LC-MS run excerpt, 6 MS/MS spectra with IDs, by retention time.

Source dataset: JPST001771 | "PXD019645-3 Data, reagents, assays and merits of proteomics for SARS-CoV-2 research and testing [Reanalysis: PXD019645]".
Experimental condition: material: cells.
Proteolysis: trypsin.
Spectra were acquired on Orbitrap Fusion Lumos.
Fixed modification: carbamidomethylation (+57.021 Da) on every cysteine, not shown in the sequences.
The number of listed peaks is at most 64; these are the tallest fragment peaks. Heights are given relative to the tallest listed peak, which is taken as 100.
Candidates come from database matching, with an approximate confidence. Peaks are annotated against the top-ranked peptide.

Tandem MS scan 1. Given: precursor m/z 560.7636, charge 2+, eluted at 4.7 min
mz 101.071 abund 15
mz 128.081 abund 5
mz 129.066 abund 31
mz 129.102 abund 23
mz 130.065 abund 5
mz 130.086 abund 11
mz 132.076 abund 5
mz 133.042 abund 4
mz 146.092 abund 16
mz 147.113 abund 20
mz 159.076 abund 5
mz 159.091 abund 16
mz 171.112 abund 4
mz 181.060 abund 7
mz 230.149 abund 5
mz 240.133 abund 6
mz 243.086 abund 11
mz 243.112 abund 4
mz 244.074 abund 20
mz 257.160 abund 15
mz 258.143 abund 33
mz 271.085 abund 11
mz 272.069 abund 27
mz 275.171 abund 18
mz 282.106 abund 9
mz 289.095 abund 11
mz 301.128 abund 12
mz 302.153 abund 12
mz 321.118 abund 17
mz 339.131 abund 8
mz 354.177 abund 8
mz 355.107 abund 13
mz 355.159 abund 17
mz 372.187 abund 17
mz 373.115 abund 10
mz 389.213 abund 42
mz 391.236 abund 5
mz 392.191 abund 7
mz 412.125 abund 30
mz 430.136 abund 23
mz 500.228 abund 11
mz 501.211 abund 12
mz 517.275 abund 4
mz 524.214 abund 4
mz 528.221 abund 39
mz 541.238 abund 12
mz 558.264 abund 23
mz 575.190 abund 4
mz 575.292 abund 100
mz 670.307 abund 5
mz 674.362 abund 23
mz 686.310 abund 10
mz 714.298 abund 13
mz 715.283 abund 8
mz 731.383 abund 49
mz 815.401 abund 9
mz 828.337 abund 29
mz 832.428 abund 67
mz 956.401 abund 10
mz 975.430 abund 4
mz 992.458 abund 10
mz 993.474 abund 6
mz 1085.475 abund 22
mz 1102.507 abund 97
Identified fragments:
mz,ion
147.113,y1 +K
275.171,y2 +Q
389.213,y3 +N
575.292,y4 +W
674.362,y5 +V
731.383,y6 +G
832.428,y7 +T
992.458,y8 +C
289.095,b2 +QC
129.102,y1-18
130.086,y1-17
257.160,y2-18
258.143,y2-17
372.187,y3-17
558.264,y4-17
815.401,y7-17
975.430,y8-17
271.085,b2-18
272.069,b2-17
373.115,b3-17
430.136,b4-17
528.221,b5-18
714.298,b6-18
715.283,b6-17
828.337,b7-18
956.401,b8-18
101.071,a1
159.076,internal TG
301.128,internal WN
133.042,imm C(cam)
159.091,imm W
Assignment: QCTGVWNQK
Posterior probability: 0.99
Calculated mass: 1119.5131 Da; Share of listed intensity explained: 62%

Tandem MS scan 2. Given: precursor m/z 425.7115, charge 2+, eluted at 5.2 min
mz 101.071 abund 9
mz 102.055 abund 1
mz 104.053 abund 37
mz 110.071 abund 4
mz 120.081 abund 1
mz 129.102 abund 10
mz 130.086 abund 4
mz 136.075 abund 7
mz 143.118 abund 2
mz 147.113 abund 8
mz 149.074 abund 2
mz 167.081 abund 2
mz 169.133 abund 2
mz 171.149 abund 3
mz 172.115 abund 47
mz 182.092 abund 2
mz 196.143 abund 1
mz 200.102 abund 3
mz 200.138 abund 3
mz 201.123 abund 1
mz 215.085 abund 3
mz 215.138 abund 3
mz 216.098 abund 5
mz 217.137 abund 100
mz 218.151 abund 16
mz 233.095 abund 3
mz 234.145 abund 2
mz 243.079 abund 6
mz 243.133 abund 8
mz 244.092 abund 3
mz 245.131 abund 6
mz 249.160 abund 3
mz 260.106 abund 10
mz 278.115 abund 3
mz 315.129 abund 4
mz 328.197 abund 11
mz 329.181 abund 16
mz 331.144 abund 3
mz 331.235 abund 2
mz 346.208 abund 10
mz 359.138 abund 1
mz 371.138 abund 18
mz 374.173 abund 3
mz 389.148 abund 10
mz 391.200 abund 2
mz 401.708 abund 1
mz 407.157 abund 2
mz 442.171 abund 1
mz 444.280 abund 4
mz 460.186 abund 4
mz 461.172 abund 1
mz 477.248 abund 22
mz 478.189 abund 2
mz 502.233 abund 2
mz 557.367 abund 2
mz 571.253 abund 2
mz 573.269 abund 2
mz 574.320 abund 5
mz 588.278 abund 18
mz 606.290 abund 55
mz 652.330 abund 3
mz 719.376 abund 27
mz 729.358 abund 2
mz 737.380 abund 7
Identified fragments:
mz,ion
147.113,y1 +K
218.151,y2 +A
346.208,y3 +Q
477.248,y4 +M
606.290,y5 +E
719.376,y6 +I
245.131,b2 +MI
374.173,b3 +E
129.102,y1-18
130.086,y1-17
200.138,y2-18
201.123,y2-17
328.197,y3-18
329.181,y3-17
588.278,y5-18
217.137,a2
200.102,internal QA
215.138,internal IE-28
243.133,internal IE
260.106,internal MQ
331.144,internal MQA
371.138,internal EMQ-18
389.148,internal EMQ
460.186,internal EMQA
502.233,internal IEMQ
101.071,imm Q
102.055,imm E
104.053,imm M
Assignment: MIEMQAK
Posterior probability: 0.99
Calculated mass: 849.4088 Da; Share of listed intensity explained: 74%

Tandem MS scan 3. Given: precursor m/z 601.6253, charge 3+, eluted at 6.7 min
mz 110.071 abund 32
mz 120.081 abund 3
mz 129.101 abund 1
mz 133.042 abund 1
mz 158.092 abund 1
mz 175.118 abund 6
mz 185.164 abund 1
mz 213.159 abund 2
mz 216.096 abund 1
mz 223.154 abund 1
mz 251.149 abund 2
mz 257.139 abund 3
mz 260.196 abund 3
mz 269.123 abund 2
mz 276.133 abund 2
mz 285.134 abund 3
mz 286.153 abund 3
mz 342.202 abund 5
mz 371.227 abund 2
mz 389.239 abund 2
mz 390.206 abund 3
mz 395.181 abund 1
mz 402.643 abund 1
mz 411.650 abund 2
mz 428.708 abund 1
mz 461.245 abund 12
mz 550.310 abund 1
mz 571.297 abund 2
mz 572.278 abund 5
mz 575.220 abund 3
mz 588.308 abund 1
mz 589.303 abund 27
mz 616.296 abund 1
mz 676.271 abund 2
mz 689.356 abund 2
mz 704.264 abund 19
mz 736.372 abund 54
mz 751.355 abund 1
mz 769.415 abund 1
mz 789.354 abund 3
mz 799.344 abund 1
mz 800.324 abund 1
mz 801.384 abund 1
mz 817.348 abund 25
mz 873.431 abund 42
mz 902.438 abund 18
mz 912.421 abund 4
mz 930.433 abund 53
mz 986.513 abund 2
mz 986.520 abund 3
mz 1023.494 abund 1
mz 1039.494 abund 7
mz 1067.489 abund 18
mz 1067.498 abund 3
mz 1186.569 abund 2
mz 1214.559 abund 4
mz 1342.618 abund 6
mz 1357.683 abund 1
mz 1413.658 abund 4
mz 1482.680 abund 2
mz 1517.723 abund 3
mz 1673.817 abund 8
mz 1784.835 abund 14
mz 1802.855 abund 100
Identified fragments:
mz,ion
175.118,y1 +R
390.206,y3 +SQ
461.245,y4 +A
589.303,y5 +Q
736.372,y6 +F
873.431,y7 +H
986.520,y8 +L
1357.683,y11 +EEL
1517.723,y12 +C
1673.817,y13 +R
286.153,b2 +ER
575.220,b4 +CE
704.264,b5 +E
817.348,b6 +L
930.433,b7 +L
1067.498,b8 +H
1214.559,b9 +F
1342.618,b10 +Q
1413.658,b11 +A
158.092,y1-17
571.297,y5-18
572.278,y5-17
428.708,y7-17^2+
269.123,b2-17
799.344,b6-18
800.324,b6-17
912.421,b7-18
1482.680,b12-18
676.271,a5
789.354,a6
902.438,a7
1039.494,a8
1186.569,a9
1802.855,p
216.096,internal SQ
223.154,internal LH-28
251.149,internal LH
257.139,internal HF-28
276.133,internal FQ
285.134,internal HF
110.071,imm H
120.081,imm F
133.042,imm C(cam)
Assignment: ERCEELLHFQASQR
Posterior probability: 0.99
Calculated mass: 1801.8530 Da; Share of listed intensity explained: 88%

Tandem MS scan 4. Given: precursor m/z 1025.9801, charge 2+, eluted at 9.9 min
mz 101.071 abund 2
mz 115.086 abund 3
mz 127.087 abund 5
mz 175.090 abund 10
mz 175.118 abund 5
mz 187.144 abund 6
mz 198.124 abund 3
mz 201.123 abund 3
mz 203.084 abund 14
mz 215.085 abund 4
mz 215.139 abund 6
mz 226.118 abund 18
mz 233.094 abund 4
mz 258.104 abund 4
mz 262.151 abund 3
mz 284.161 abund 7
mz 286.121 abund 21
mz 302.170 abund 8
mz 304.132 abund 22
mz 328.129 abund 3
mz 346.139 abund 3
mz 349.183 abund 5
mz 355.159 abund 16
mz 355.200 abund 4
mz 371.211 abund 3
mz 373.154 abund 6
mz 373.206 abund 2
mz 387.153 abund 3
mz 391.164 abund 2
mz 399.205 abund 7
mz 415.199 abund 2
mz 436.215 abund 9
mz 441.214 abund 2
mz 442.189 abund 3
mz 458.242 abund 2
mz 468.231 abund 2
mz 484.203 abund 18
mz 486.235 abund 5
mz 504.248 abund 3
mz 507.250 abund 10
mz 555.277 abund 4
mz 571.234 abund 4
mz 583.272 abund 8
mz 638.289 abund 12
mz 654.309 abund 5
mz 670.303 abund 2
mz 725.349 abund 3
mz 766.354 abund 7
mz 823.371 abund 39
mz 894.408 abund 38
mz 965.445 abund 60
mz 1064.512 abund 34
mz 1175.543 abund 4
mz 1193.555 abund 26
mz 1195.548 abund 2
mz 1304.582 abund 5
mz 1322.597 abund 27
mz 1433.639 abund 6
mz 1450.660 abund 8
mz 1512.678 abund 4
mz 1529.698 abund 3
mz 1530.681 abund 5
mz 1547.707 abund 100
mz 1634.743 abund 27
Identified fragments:
mz,ion
175.118,y1 +R
262.151,y2 +S
349.183,y3 +S
436.215,y4 +S
507.250,y5 +A
638.289,y6 +M
766.354,y7 +Q
823.371,y8 +G
894.408,y9 +A
965.445,y10 +A
1064.512,y11 +V
1193.555,y12 +E
1322.597,y13 +E
1450.660,y14 +Q
1547.707,y15 +P
1634.743,y16 +S
203.084,b2 +AM
304.132,b3 +T
504.248,b5 +LS
1175.543,y12-18
1304.582,y13-18
1433.639,y14-17
1529.698,y15-18
1530.681,y15-17
286.121,b3-18
399.205,b4-18
486.235,b5-18
175.090,a2
187.144,internal TL-28
198.124,internal PQ-28
201.123,internal LS
215.085,internal MT-18
215.139,internal TL
226.118,internal PQ
233.094,internal MT
284.161,internal TLS-18
302.170,internal TLS
355.159,internal PQE
387.153,internal QEE
442.189,internal SPQE
484.203,internal PQEE
583.272,internal PQEEV
654.309,internal PQEEVA
101.071,imm Q
Assignment: AMTLSPQEEVAAGQMASSSR
Posterior probability: 0.99
Calculated mass: 2049.9459 Da; Share of listed intensity explained: 91%

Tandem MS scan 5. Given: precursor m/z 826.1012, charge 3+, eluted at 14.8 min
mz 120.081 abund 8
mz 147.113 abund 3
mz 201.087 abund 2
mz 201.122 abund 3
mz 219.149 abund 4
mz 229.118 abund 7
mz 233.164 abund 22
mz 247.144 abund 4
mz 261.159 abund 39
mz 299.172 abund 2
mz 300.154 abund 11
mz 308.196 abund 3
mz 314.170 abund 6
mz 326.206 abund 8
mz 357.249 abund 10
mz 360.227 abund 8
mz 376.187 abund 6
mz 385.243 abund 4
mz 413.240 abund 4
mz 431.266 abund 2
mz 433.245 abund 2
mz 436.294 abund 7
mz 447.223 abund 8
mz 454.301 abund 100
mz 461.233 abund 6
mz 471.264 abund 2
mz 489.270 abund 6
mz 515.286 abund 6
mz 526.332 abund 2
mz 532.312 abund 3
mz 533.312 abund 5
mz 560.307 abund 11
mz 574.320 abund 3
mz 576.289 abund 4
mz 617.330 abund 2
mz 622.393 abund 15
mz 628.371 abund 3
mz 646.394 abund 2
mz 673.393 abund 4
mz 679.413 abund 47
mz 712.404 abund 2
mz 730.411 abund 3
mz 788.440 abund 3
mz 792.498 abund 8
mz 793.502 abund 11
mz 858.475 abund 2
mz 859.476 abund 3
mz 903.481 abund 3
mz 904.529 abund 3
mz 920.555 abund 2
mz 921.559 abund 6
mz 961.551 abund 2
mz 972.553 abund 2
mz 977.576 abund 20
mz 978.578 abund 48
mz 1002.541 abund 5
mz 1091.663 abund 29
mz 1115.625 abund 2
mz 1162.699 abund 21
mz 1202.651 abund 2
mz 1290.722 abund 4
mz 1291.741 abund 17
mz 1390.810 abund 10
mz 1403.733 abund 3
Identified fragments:
mz,ion
576.289,y4
788.440,y6 +LV
903.481,y7 +D
1002.541,y8 +V
1115.625,y9 +L
1202.651,y10 +S
1403.733,y12 +NS
201.122,b2 +LS
515.286,b5 +TNV
Assignment: LSTNVCTLALNSSLVDLVHYTR
Posterior probability: 0.90
Calculated mass: 2475.2792 Da; Share of listed intensity explained: 5%

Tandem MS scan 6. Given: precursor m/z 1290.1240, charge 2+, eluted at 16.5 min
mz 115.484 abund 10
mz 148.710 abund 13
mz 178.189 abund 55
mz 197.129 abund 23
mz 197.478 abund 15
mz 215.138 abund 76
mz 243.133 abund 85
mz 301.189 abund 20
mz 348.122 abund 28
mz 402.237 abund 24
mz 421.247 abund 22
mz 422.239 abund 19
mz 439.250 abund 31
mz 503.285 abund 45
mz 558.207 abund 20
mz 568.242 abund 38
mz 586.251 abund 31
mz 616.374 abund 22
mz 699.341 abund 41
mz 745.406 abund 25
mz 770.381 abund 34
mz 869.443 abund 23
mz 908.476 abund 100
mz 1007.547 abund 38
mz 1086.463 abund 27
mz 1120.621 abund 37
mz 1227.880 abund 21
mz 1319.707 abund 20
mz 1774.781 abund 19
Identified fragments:
mz,ion
301.189,y3 +GPK
402.237,y4 +T
503.285,y5 +T
616.374,y6 +I
745.406,y7 +E
908.476,y8 +Y
1007.547,y9 +V
1120.621,y10 +L
1319.707,y12 +AQ
243.133,b2 +EL
439.250,b4-18
215.138,a2
348.122,internal TMD
558.207,internal PDTED
Assignment: ELLTMDPDTEDAQLVYEITTGPK
Posterior probability: 0.90
Calculated mass: 2578.2360 Da; Share of listed intensity explained: 59%